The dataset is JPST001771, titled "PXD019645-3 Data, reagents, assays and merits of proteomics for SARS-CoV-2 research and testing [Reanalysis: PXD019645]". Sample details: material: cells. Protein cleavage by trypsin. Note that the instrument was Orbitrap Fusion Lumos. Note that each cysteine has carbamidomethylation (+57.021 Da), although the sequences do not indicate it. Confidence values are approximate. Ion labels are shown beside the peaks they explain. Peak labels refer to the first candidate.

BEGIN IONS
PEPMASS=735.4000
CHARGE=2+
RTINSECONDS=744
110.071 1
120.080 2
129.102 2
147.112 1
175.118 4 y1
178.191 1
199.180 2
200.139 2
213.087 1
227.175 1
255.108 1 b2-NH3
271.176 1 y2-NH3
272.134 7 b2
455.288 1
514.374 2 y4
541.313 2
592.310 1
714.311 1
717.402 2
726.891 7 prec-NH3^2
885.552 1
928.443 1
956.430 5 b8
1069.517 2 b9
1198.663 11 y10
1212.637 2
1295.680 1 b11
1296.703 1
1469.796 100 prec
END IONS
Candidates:
#1 RDPSEEIEILLR	very strong
Theoretical neutral mass: 1468.7886 Da
Share of listed intensity explained: 84%
Measured neutral mass: 1468.785 Da